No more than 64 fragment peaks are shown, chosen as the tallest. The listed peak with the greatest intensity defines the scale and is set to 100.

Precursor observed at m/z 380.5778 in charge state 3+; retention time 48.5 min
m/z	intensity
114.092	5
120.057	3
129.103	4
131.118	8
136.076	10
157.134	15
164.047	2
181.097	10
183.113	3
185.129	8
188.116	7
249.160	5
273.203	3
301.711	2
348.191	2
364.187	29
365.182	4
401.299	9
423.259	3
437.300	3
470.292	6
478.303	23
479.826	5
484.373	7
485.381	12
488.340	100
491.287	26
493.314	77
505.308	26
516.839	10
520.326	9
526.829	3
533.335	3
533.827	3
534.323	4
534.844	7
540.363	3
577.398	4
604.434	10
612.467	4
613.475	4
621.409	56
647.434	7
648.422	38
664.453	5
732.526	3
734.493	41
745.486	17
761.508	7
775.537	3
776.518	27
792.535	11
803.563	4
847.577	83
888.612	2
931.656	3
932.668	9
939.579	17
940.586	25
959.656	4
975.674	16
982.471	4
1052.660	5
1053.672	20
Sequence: ALYKKILKY, 99%
Modified residues: none | Error: +0.1 ppm | Explained intensity: 68% | Cleavages seen: 8 of 8 | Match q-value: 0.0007 | From protein: Ras-related protein Rab-20 (RAB20, Q9NX57) | Location: 156-164 | Organism: Homo sapiens | Observed mass: 1138.712 Da
Annotated peaks:
- 136.076: imm Y
- 157.134: a2
- 185.129: b2
- 348.191: b3
- 423.259: y3
- 470.292: z7 2+
- 478.303: y7 2+
- 479.826: b8 2+
- 488.340: c8 2+
- 493.314: c4
- 520.326: z4
- 534.844: y8 2+
- 621.409: c5
- 648.422: z5
- 734.493: c6
- 776.518: z6
- 792.535: y6
- 847.577: c7
- 939.579: z7
- 940.586: z7+H
- 975.674: c8
- 1052.660: z8
- 1053.672: z8+H

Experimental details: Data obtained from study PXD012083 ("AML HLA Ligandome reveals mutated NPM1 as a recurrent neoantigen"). organism=Homo sapiens. The sample: clinical group: acute myeloid leukemia; extract: HLA-bound peptides (immunoprecipitation). There was no protease digestion in this experiment. Method used for fragmentation: EThcD.